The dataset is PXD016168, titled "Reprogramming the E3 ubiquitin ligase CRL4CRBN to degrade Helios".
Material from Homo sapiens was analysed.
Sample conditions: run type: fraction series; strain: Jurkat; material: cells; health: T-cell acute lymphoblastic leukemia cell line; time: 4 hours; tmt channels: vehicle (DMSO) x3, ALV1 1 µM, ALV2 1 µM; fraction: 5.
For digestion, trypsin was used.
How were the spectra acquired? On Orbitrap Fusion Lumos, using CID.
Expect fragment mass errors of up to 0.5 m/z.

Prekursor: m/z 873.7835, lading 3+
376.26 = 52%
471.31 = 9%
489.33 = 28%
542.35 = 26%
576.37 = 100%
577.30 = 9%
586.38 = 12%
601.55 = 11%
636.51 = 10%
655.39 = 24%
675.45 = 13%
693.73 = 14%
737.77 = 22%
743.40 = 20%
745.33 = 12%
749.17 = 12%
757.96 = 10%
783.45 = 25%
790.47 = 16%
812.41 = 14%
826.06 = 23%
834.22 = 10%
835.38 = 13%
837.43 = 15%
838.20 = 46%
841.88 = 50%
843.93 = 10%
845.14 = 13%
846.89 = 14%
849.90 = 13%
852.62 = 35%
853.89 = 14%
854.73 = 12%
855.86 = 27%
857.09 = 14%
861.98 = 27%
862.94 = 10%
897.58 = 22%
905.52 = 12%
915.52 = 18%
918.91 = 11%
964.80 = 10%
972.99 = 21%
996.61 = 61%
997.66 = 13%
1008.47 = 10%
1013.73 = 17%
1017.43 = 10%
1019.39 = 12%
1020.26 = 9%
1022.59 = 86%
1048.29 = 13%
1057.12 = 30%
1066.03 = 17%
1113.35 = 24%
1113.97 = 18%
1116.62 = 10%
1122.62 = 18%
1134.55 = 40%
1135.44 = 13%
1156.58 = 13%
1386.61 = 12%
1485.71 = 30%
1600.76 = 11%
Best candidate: [TMT6plex]-QLALQNVC[Carbamidomethyl]DDVDNDDVSLK[TMT6plex], firm
Chemical formula: C104[13C]8H185N27[15N]2O40S; Bond coverage: 17 of 18; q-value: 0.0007; Source protein: Alpha-ketoglutarate-dependent dioxygenase FTO (FTO, Q9C0B1); Protein positions: 339-357; Species: Homo sapiens; Specificity: one end was not made by the enzyme; Order taken from the database: Q1-L2
Peaks accounted for:
mz,ion
376.26,y1
471.31,b2
489.33,y2
542.35,b3
576.37,y3
577.30,y3 13C
636.51,b9^2+
655.39,b4
675.45,y4
693.73,b10^2+
743.40,b11^2+
783.45,b5
790.47,y5
812.41,y12^2+
861.98,y13^2+
897.58,b6
905.52,y6
915.52,b14^2+
918.91,y14^2+
972.99,b15^2+
996.61,b7
997.66,b7 13C
1019.39,y7
1020.26,y7 13C
1022.59,b16^2+
1057.12,b17-H2O^2+
1066.03,b17^2+ or y17-H2O^2+
1122.62,b18^2+ or y18-H2O^2+
1134.55,y8
1135.44,y8 13C
1156.58,b8
1386.61,b10
1485.71,b11
1600.76,b12